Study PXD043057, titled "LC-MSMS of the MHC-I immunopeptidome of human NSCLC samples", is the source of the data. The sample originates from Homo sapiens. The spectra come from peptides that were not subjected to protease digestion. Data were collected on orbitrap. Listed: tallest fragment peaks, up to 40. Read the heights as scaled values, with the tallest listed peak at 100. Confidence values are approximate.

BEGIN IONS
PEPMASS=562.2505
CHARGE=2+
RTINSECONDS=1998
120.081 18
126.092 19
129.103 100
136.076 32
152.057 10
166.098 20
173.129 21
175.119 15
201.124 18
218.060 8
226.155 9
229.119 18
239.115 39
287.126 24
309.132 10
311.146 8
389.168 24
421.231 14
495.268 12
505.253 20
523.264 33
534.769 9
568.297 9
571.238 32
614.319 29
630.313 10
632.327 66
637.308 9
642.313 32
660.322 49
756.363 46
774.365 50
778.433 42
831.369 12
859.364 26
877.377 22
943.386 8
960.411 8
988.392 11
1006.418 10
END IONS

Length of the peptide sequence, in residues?
10 amino acid residues.

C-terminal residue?
Valine (V).

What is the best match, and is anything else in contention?
HTINGHNCEV [almost certain, 99%]

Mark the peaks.
a6 (632.327), b7 (774.365), b6 (660.322), b2 (239.115), b5 (523.264), b6-H2O (642.313), b8-H2O (859.364), b8 (877.377), b5-H2O (505.253), y2-H2O (229.119), a5 (495.268), b9 (1006.418), int. NGH (309.132)

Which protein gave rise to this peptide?
Heterogeneous nuclear ribonucleoprotein A3 (HNRNPA3, P51991), residues 189 to 198.

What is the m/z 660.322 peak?
Ion: b6. m/z: 660.322. Corresponds to the first 6 residues (HTINGH), charge 1+.